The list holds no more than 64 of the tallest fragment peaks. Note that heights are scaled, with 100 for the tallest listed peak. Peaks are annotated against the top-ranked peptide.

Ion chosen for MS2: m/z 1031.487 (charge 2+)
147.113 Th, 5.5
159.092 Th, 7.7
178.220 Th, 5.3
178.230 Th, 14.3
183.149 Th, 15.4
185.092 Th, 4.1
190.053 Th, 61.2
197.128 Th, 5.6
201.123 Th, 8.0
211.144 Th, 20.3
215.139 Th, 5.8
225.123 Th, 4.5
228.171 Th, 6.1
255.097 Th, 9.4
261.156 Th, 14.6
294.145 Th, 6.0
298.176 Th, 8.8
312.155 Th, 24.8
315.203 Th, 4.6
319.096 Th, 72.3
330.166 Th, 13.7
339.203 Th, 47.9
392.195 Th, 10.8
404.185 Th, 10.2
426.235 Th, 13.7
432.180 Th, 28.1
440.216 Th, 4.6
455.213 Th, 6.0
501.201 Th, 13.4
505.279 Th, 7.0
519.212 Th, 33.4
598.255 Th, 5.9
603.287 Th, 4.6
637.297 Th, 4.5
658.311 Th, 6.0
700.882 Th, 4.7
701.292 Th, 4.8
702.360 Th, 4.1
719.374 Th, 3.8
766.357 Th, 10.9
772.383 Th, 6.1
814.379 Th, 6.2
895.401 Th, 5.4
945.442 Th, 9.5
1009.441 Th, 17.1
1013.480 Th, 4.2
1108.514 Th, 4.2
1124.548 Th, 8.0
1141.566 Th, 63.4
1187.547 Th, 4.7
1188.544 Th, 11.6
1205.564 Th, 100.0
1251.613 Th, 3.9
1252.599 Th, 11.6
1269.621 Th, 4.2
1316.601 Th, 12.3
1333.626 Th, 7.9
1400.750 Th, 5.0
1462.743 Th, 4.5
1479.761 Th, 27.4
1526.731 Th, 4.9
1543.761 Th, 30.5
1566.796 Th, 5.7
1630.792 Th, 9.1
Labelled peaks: y10 1205.564 | b2 319.096 | y10-CH4SO 1141.566 | b1 190.053 | internal-PLQ 339.203 | b4 519.212 | y13 1543.761 | b3 432.180 | y13-CH4SO 1479.761 | internal-ELS-H2O 312.155 | internal-PL 211.144 | y8 1009.441 | internal-PL-CO 183.149 | y2 261.156 | internal-ELS 330.166 | internal-SPLQ 426.235 | b4-H2O 501.201 | y11-NH3 1316.601 | y10-NH3 1188.544 | y6 766.357 | y3 392.195 | a3 404.185 | y8-CH4SO 945.442 | b2-CH4SO 255.097 | y14 1630.792 | internal-LSP 298.176 | internal-LS 201.123 | y11 1333.626 | y4 505.279 | y13^2+ 772.383 | y11-H2O^2+ 658.311 | b4-CH4SO 455.213 | b5-H2O 598.255 | y14-CH4SO 1566.796 | internal-PV 197.128 | y1 147.113 | y7 895.401 | y13-NH3 1526.731 | internal-PVNENM(+15.99) 701.292 | y10-H2O 1187.547 | y10^2+ 603.287 | internal-PVNE 440.216 | y9 1108.514 | y11-CH4SO 1269.621 | y6-CH4SO 702.360 | internal-SP 185.092
Leading candidate: (+42.01)-M(+15.99)ELSPLQPVNENM(+15.99)LMNK - 0.99
PTMs: acetylation on the N-terminus, oxidation on M1 and oxidation on M13; Formula: C86H144N22O30S3; Explained intensity: 88%; Bonds covered: 14 of 16; From protein: DNA topoisomerase 2-alpha (Top2a, Q01320); Protein positions: 1-17; Organism: Mus musculus; Residues whose order the peaks leave open: P5-L6, N12-M13

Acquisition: The specimen is from Mus musculus. Sample details: strain: TSGFP trophoblast stem cell line; material: trophoblast stem cells; genotype: Tbl1x-3xFlag overexpression; treatment: PD0325901; dose: 3 µM; extract: anti-FLAG co-immunoprecipitation of nuclear extract, on-bead digest; method: Orbitrap Fusion Lumos. Protease for the digest: trypsin. For these spectra the fragmentation method was HCD.